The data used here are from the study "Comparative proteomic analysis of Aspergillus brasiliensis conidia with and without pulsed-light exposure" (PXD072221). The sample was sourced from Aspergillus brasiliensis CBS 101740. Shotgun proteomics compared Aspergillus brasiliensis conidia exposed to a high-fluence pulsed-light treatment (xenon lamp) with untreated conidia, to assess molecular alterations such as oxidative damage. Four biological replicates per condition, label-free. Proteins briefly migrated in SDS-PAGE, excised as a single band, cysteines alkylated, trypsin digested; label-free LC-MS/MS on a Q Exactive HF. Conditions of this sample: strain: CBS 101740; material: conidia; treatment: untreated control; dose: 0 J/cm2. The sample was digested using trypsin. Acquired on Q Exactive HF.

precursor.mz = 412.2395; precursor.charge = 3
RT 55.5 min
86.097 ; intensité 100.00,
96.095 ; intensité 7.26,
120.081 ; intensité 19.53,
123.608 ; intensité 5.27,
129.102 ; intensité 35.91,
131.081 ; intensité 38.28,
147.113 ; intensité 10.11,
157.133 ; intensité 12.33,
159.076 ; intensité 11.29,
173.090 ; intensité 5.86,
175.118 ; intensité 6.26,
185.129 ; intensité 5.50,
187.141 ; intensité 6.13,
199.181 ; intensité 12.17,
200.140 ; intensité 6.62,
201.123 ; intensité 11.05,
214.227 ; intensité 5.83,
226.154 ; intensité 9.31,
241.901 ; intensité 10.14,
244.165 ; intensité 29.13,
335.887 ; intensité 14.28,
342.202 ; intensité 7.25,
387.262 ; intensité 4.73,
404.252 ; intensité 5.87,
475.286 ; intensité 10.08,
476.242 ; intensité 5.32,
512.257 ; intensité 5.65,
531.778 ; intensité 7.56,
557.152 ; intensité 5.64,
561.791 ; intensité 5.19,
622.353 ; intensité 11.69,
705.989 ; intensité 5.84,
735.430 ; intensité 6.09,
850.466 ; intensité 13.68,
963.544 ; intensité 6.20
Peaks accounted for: 147.113 (y1 +K), 404.252 (y3 +KE), 475.286 (y4 +A), 622.353 (y5 +F), 735.430 (y6 +I), 850.466 (y7 +D), 963.544 (y8 +L), 159.076 (b2 +SA), 129.102 (y1-H2O), 131.081 (a2), 244.165 (a3), 157.133 (int. AI-CO), 185.129 (int. AI), 200.140 (int. AK), 342.202 (int. ILD), 86.097 (immonium L/I), 120.081 (immonium F)
Proposed peptides: {"SAILDIFAKEK": "99%"}
Modified residues: none | Monoisotopic mass: 1233.6969 Da | Precursor error: -0.2 ppm | Explained intensity: 71% | Bonds covered: 8 of 10 | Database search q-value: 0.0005 | Protein match: Nephrocystin 3-like N-terminal domain-containing protein (ASPBRDRAFT_211648, A0A1L9U3L0) | Taxon: Aspergillus brasiliensis | Stretches of unproven order: S1-A2, K9-E10